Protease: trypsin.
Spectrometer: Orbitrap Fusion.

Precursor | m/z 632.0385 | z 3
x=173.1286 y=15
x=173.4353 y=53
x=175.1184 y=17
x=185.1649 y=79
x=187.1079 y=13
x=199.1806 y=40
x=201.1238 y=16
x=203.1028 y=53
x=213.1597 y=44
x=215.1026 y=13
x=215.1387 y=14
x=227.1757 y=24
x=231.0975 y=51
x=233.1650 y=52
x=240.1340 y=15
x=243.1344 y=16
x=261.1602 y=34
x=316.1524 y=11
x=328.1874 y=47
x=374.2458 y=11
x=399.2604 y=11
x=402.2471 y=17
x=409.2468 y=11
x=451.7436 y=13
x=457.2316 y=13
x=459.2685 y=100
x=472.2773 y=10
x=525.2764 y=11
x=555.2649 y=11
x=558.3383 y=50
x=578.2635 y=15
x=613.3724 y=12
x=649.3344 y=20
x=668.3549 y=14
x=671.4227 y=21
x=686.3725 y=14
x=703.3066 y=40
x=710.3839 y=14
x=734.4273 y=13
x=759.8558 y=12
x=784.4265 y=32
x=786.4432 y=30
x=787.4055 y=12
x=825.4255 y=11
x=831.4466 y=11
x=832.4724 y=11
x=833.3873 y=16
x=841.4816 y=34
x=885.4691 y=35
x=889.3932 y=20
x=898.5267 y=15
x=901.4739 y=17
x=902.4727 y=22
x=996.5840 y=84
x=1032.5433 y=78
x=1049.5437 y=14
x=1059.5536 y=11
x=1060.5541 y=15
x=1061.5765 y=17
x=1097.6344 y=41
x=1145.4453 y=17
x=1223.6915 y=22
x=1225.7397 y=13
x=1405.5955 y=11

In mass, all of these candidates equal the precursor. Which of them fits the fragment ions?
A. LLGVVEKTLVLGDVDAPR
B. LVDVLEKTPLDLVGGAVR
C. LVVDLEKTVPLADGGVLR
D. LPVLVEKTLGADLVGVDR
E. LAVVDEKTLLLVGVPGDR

B fits best.

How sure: 99%
Peak identities:
y1+ 175.1184
a2+ 185.1649
int VD-CO 187.1079
b2+ 213.1597
int VD 215.1026
int LE-CO 215.1387
int LE 243.1344
b3+ 328.1874
y4+ 402.2471
b4-H2O+ 409.2468
int DVLE 457.2316
y5+ 459.2685
int LEKT 472.2773
y6+ 558.3383
y12++ 613.3724
y7+ 671.4227
y14++ 734.4273
y8+ 786.4432
y16-H2O++ 832.4724
y16++ 841.4816
b8+ 898.5267
y10+ 996.5840
y11+ 1097.6344
b11+ 1223.6915
y12+ 1225.7397